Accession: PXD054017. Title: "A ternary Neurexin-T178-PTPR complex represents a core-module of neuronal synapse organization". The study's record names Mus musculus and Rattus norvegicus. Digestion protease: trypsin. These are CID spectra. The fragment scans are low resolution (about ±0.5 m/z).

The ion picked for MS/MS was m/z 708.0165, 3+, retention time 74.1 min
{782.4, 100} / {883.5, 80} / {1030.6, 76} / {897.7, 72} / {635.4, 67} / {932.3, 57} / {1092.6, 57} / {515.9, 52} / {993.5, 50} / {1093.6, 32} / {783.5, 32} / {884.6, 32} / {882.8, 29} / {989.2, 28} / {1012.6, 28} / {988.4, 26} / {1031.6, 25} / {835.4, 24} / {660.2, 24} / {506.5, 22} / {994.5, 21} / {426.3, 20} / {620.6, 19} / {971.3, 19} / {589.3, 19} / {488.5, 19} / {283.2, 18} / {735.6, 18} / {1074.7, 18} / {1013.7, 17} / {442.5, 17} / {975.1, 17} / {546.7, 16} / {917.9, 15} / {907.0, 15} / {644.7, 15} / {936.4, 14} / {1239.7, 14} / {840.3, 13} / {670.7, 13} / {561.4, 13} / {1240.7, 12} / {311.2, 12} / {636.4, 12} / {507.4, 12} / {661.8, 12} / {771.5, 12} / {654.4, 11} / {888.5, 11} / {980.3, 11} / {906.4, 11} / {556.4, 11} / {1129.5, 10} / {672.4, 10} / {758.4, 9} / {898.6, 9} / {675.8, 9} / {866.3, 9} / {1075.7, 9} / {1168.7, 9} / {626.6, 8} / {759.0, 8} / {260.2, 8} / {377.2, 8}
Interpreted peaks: 260.2 -> y2, 283.2 -> a2, 311.2 -> b2, 426.3 -> b3, 442.5 -> y7^2, 506.5 -> y4, 515.9 -> y8^2, 589.3 -> b4, 620.6 -> b10^2, 635.4 -> y5, 636.4 -> y5+i, 644.7 -> y11^2, 735.6 -> b12-H2O^2, 782.4 -> y6, 783.5 -> y6+i, 835.4 -> b6, 882.8 -> b14^2, 883.5 -> y7, 884.6 -> y7+i, 897.7 -> y15-H2O^2, 906.4 -> y15^2, 932.3 -> b15^2, 936.4 -> b7, 980.3 -> y16^2, 993.5 -> b8, 994.5 -> b8+i, 1030.6 -> y8, 1031.6 -> y8+i, 1092.6 -> b9, 1093.6 -> b9+i, 1129.5 -> y9, 1168.7 -> y10-H2O, 1239.7 -> b10, 1240.7 -> b10+i
Call: YFDYVFTGVFTFEM(+15.99)VIK (99%)
Matched intensity: 71%
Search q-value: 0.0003